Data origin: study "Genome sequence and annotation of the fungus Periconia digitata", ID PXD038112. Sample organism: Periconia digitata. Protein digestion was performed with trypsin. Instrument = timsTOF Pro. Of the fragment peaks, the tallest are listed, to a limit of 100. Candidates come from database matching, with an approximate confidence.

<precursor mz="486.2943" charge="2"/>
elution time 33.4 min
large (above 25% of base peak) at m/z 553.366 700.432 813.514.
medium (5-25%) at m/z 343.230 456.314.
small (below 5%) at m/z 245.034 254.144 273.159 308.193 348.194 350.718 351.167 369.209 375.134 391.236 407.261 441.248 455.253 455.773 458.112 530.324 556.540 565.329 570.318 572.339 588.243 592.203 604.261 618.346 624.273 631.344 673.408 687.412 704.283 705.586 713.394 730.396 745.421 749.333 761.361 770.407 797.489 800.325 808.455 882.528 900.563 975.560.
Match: ASLFPLPVK (very strong)
Mods: none | Molecular formula: C48H78N10O11 | Monoisotopic mass: 970.5852 Da | Share of listed intensity explained: 77% | Bonds covered: 5 of 8 | Protein match: Protein transport protein sec73 (PDIGIT_LOCUS10481, A0A9W4XMG6) | Position in protein: 282-290 | Protein's organism: Periconia digitata | Precursor neutral mass: 970.574 Da | Residues whose order the peaks leave open: A1-S2, P7-K9
Fragment annotation:
553.366	y(5)
700.432	y(6)
813.514	y(7)
343.230	y(3)
456.314	y(4)
350.718	y(6)^2
882.528	y(8)-H2O
254.144	b(3)-H2O
407.261	y(7)^2
308.193	int(PLP)